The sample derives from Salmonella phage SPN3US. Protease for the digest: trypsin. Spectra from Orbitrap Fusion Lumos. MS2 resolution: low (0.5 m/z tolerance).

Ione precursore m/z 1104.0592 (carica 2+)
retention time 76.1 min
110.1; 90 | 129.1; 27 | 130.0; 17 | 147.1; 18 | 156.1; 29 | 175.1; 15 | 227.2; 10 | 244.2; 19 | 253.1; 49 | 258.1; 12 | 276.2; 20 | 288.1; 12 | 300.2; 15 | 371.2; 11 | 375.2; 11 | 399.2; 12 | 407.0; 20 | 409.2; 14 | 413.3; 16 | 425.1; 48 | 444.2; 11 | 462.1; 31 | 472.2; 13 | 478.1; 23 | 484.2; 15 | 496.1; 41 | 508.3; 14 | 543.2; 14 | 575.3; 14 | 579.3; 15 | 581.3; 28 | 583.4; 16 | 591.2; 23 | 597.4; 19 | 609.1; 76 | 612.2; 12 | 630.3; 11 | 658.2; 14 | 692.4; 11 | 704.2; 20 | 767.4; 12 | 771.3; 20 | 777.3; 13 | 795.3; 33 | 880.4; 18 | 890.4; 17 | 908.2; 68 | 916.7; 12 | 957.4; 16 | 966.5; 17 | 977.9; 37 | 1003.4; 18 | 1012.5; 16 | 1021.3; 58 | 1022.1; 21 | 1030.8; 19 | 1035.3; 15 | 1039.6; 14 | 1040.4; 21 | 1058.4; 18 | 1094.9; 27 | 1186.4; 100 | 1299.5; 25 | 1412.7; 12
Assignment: HN(+0.98)GDALWLIPNRDELSVEK
Estimated confidence: near certain, 98%
Modifications: deamidation on N2 | Chemical formula: C97H151N27O32 | Theoretical neutral mass: 2206.1018 Da | Precursor mass error: +0.9 ppm | Matched intensity: 61% | Bond coverage: 13 of 18 | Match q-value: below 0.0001 | Protein match: Uncharacterized protein (SPN3US_0181, G5DES4) | Protein positions: 107-125 | Taxon: Salmonella phage | Observed mass: 2206.104 Da | Residues whose order the peaks leave open: H1-N2, G3-D4, P10-D13
Fragment matches: 129.1 [y1-H2O], 147.1 [y1], 253.1 [b2], 258.1 [y2-H2O], 276.2 [y2], 375.2 [y3], 407.0 [b4-H2O], 425.1 [b4], 444.2 [y4-H2O], 462.1 [y4], 478.1 [b5-H2O], 496.1 [b5], 575.3 [y5], 581.3 [a6], 591.2 [b6-H2O], 609.1 [b6], 704.2 [y6], 767.4 [a7], 777.3 [b7-H2O], 795.3 [b7], 880.4 [a8], 890.4 [b8-H2O], 908.2 [b8], 966.5 [b17++], 977.9 [y17++], 1003.4 [b9-H2O], 1021.3 [b9], 1094.9 [precursor-H2O++], 1186.4 [y10], 1299.5 [y11], 1412.7 [y12]